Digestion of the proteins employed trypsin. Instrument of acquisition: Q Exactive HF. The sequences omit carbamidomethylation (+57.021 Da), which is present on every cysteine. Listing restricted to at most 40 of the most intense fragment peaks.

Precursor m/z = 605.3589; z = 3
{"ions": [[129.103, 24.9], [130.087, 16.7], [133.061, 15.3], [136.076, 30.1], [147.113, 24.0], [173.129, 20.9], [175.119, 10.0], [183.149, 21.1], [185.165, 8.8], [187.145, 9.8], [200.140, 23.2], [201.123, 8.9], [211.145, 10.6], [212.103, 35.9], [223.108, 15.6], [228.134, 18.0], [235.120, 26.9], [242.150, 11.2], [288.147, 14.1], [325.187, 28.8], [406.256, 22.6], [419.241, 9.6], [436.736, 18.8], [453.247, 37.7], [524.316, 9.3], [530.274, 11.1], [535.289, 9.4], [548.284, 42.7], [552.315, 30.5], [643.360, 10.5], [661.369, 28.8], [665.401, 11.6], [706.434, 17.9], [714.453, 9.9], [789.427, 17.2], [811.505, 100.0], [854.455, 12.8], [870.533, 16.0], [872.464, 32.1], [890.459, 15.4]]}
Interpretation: HPALELQTIPNLQVIK
Certainty: 0.99
Could also be: none in contention
Formula: C83H140N22O23; Intensity explained: 76%; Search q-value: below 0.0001; Order not shown by the fragments: H1-P2, A3-L4, T8-I9, N11-I15
Annotation: 129.103 -> y1-H2O | 130.087 -> y1-NH3 | 147.113 -> y1 | 183.149 -> internal-IP-CO | 200.140 -> internal-NL-CO | 211.145 -> internal-IP | 212.103 -> internal-PN | 228.134 -> internal-NL | 235.120 -> b2 | 242.150 -> internal-LQ | 288.147 -> b3-H2O | 325.187 -> internal-IPN | 406.256 -> y7^2 | 419.241 -> b4 | 436.736 -> b8-H2O^2 | 453.247 -> internal-PNLQ | 530.274 -> b5-H2O | 548.284 -> b5 | 552.315 -> internal-PNLQV | 643.360 -> b6-H2O | 661.369 -> b6 | 665.401 -> internal-PNLQVI | 714.453 -> y6 | 789.427 -> b7 | 811.505 -> y7 | 872.464 -> b8-H2O